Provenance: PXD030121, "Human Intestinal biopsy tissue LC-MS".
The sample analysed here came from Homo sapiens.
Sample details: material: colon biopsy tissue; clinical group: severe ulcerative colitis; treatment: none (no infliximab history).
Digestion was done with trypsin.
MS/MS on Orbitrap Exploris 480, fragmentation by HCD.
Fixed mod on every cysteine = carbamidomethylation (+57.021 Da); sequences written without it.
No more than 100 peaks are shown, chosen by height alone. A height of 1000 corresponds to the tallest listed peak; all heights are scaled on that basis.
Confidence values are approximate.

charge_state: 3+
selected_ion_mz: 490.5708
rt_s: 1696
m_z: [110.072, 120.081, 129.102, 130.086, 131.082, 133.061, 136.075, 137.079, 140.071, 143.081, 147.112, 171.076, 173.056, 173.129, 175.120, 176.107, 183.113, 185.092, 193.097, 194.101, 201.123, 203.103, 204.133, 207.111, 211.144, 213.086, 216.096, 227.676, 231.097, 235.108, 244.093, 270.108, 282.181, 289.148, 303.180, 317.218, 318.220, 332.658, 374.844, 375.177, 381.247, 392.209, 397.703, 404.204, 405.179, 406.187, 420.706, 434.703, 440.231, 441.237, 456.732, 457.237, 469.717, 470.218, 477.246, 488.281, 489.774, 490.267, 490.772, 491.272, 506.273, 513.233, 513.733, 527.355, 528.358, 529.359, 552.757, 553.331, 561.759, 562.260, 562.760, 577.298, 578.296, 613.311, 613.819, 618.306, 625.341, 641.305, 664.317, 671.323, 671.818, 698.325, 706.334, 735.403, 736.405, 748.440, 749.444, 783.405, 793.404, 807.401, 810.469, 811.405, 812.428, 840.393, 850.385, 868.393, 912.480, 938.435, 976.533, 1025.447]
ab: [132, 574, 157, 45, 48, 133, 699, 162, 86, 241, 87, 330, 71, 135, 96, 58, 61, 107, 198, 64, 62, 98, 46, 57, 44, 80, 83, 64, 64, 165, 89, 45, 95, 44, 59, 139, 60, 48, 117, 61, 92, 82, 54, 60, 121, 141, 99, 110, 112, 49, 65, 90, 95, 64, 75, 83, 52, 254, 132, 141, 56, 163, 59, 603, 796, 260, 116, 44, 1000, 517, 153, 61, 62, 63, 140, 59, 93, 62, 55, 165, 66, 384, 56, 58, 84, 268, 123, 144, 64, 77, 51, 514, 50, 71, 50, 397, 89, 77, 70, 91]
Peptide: FSIPSMTEHHAGR
Confidence: confident, 99%
PTMs: none
Elemental formula: C63H96N20O19S
Precursor mass error: +1.7 ppm
Intensity explained: 29%
Bond coverage: 10 of 12
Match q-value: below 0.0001
Measured neutral mass: 1468.691 Da
Assigned peaks:
175.120 → y1 +R
303.180 → y3 +AG
440.231 → y4 +H
577.298 → y5 +H
289.148 → y5^2
706.334 → y6 +E
807.401 → y7 +T
404.204 → y7^2
938.435 → y8 +M
469.717 → y8^2
1025.447 → y9 +S
513.233 → y9^2
561.759 → y10^2 +P
374.844 → y10^3
618.306 → y11^2 +I
235.108 → b2 +FS
552.757 → y10-18^2
207.111 → a2
110.072 → H immonium
120.081 → F immonium
375.177 → y10^3 13C
441.237 → y4 13C
470.218 → y8^2 13C
513.733 → y9^2 13C
562.260 → y10^2 13C
562.760 → y10^2 13C2